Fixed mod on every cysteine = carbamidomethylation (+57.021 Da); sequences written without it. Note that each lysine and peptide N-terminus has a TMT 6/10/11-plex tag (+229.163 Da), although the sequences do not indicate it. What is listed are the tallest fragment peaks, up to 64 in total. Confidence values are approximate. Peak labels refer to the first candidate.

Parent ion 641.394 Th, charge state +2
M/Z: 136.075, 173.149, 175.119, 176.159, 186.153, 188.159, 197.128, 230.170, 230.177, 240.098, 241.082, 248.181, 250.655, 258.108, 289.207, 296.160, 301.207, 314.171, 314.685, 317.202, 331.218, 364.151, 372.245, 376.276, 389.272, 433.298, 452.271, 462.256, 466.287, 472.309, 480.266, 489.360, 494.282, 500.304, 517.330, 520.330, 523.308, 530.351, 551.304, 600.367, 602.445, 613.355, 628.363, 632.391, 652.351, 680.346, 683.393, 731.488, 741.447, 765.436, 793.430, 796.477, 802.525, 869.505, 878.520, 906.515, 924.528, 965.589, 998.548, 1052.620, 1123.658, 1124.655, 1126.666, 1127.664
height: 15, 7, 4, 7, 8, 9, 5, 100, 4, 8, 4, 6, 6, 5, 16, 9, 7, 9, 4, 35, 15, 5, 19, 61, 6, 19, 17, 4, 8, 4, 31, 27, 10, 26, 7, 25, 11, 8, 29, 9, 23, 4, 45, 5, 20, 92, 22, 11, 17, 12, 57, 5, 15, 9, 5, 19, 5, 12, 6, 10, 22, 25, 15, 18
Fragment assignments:
- 136.075: imm. Y
- 230.170: whole tag
- 289.207: a(1)
- 296.160: internal-AEL-18
- 314.171: internal-AEL
- 317.202: b(1)
- 364.151: internal-YAE
- 376.276: y(1)
- 452.271: a(2)
- 462.256: b(2)-18
- 480.266: b(2)
- 489.360: y(2)
- 523.308: a(3)
- 551.304: b(3)
- 602.445: y(3)
- 632.391: parent-18(2+)
- 652.351: a(4)
- 680.346: b(4)
- 731.488: y(4)
- 765.436: a(5)
- 793.430: b(5)
- 802.525: y(5)
- 878.520: a(6)
- 906.515: b(6)
- 965.589: y(6)
Putative peptide: SYAELIK, 99%
Mods: only the fixed ones | Calculated mass: 1280.7746 Da | Matched intensity: 59% | Backbone bonds with an ion: 6 of 6 | Neutral mass: 1280.773 Da | Residues whose order the peaks leave open: none

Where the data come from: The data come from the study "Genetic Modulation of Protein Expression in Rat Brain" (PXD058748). Species of origin: Rattus norvegicus. The sample: material: whole brain. Peptides were generated by digestion with trypsin. Fragmentation: HCD; instrument: Orbitrap Fusion.